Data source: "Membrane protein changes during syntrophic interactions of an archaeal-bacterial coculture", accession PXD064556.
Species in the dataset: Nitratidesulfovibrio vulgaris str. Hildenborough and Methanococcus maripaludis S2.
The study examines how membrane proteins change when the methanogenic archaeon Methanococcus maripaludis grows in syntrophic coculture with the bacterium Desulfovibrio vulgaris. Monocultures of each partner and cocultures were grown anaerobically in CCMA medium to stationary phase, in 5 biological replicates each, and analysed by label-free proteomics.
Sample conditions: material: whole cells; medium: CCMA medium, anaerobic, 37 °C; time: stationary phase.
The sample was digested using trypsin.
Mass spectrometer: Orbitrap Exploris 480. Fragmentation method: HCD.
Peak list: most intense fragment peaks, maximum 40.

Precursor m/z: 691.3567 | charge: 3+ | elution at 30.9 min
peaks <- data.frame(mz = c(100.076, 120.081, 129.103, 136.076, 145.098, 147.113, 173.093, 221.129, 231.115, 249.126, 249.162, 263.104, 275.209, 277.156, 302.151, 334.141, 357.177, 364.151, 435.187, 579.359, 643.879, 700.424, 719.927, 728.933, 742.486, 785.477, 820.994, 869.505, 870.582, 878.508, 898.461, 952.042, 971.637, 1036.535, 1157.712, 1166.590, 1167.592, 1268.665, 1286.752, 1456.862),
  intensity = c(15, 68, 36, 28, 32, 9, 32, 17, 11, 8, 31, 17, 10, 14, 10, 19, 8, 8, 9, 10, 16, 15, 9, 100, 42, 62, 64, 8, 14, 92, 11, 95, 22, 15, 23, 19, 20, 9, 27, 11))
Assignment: unknown
Observed mass: 2071.048 Da